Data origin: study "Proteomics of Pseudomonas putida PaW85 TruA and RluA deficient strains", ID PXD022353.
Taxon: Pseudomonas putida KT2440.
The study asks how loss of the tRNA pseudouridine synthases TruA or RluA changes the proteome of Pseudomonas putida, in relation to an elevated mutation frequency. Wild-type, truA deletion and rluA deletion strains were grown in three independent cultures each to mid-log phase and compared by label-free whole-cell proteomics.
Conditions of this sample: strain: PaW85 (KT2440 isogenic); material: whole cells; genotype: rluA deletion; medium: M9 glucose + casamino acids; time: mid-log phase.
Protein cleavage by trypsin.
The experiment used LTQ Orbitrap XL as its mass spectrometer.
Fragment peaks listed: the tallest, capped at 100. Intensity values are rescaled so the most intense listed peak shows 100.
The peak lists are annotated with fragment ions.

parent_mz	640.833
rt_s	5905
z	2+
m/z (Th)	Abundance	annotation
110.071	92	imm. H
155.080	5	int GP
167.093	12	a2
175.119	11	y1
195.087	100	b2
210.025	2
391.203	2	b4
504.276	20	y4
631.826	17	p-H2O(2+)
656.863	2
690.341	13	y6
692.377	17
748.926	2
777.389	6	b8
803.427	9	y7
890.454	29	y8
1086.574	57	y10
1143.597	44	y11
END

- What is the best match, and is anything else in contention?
  HGPVSLADISER [0.99]